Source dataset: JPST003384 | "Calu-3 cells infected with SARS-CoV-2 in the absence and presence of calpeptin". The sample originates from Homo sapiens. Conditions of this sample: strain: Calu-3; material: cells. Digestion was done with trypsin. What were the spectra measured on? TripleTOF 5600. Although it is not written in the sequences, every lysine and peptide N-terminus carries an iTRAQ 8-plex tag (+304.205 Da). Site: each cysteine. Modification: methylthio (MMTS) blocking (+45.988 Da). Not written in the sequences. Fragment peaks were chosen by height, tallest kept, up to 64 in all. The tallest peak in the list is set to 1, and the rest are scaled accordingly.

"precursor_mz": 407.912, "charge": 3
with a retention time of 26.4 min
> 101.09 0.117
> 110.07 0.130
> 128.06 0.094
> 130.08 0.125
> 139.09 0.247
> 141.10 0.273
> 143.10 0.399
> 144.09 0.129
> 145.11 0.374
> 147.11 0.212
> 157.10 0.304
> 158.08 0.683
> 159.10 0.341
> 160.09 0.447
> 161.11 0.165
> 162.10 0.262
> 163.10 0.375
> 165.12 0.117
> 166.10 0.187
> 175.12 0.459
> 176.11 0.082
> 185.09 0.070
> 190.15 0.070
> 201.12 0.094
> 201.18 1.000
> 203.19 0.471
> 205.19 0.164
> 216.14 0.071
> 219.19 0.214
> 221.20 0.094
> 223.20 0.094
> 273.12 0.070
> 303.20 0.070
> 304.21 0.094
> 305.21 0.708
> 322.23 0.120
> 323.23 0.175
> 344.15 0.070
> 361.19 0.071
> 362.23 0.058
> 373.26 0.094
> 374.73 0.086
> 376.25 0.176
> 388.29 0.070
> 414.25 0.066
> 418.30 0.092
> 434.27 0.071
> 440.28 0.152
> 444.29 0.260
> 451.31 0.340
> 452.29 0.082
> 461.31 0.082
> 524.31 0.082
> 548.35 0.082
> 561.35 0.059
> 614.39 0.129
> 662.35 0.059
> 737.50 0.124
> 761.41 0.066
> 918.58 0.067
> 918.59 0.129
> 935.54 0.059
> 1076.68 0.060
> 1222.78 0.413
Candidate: RVTSIADR, probability 0.90
Modifications: only the fixed ones
Monoisotopic mass: 1220.7144 Da
Intensity explained: 14%
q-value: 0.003
Residues whose order the peaks leave open: T3-S4, A6-D7
Annotated peaks:
> 101.09 0.117 [unassigned]
> 110.07 0.130 [unassigned]
> 128.06 0.094 [unassigned]
> 130.08 0.125 [unassigned]
> 139.09 0.247 [unassigned]
> 141.10 0.273 [unassigned]
> 143.10 0.399 [unassigned]
> 144.09 0.129 [unassigned]
> 145.11 0.374 [unassigned]
> 147.11 0.212 [unassigned]
> 157.10 0.304 [unassigned]
> 158.08 0.683 [unassigned]
> 159.10 0.341 [unassigned]
> 160.09 0.447 [unassigned]
> 161.11 0.165 [unassigned]
> 162.10 0.262 [unassigned]
> 163.10 0.375 [unassigned]
> 165.12 0.117 [unassigned]
> 166.10 0.187 [unassigned]
> 175.12 0.459 [y1]
> 176.11 0.082 [unassigned]
> 185.09 0.070 [unassigned]
> 190.15 0.070 [unassigned]
> 201.12 0.094 [unassigned]
> 201.18 1.000 [unassigned]
> 203.19 0.471 [unassigned]
> 205.19 0.164 [unassigned]
> 216.14 0.071 [unassigned]
> 219.19 0.214 [unassigned]
> 221.20 0.094 [unassigned]
> 223.20 0.094 [unassigned]
> 273.12 0.070 [y2-NH3]
> 303.20 0.070 [unassigned]
> 304.21 0.094 [unassigned]
> 305.21 0.708 [whole tag]
> 322.23 0.120 [unassigned]
> 323.23 0.175 [unassigned]
> 344.15 0.070 [y3-NH3]
> 361.19 0.071 [y3]
> 362.23 0.058 [unassigned]
> 373.26 0.094 [unassigned]
> 374.73 0.086 [b4++]
> 376.25 0.176 [unassigned]
> 388.29 0.070 [unassigned]
> 414.25 0.066 [unassigned]
> 418.30 0.092 [unassigned]
> 434.27 0.071 [unassigned]
> 440.28 0.152 [unassigned]
> 444.29 0.260 [unassigned]
> 451.31 0.340 [unassigned]
> 452.29 0.082 [unassigned]
> 461.31 0.082 [b1]
> 524.31 0.082 [b7++]
> 548.35 0.082 [unassigned]
> 561.35 0.059 [unassigned]
> 614.39 0.129 [unassigned]
> 662.35 0.059 [y6]
> 737.50 0.124 [unassigned]
> 761.41 0.066 [y7]
> 918.58 0.067 [unassigned]
> 918.59 0.129 [unassigned]
> 935.54 0.059 [unassigned]
> 1076.68 0.060 [unassigned]
> 1222.78 0.413 [unassigned]